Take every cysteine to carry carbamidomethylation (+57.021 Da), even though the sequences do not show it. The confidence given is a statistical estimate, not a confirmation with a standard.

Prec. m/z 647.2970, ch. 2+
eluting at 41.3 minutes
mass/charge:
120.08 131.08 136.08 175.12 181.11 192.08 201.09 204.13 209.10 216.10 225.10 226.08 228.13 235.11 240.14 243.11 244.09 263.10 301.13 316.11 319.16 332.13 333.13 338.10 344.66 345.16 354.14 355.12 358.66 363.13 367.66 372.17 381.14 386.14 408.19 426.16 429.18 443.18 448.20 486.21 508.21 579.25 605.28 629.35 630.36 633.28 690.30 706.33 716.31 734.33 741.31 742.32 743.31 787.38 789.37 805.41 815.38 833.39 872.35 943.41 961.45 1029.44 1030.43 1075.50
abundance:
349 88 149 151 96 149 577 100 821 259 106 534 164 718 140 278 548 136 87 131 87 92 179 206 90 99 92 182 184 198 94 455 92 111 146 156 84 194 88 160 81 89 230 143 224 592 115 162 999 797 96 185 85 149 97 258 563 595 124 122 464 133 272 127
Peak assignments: {"120.08": "imm(F)", "136.08": "imm(Y)", "181.11": "a2", "201.09": "y2-H2O", "209.10": "b2", "216.10": "internal NE-CO", "226.08": "internal NE-H2O", "228.13": "internal VQ", "243.11": "internal QN", "244.09": "internal NE", "301.13": "internal HY", "316.11": "y3-NH3", "358.66": "b7-H2O^2", "367.66": "b7^2", "372.17": "b3", "408.19": "b8-H2O^2", "429.18": "b4", "443.18": "y4-H2O", "486.21": "b5", "605.28": "a6", "633.28": "b6", "706.33": "a7", "716.31": "b7-H2O", "734.33": "b7", "815.38": "b8-H2O", "833.39": "b8", "961.45": "b9", "1075.50": "b10"}
Matches: {"AHYGGFTVQNEA": "99%"}
Formula: C57H80N16O19; Monoisotopic mass: 1292.5786 Da; Precursor mass error: +0.7 ppm; Cleavages seen: 9 of 11; Source protein: Fibrinogen beta chain (FGB, P02675); Residues: 354-365; Order not fixed by the main ion series: A1-H2, E11-A12

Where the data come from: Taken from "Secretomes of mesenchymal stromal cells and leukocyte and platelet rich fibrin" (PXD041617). Taxonomy: Homo sapiens. Sample details: material: L-PRF conditioned medium; extract: conditioned medium, 3 kDa ultrafiltration. The enzyme used for digestion was trypsin. Acquisition details: instrument LTQ Orbitrap Elite, fragmentation HCD.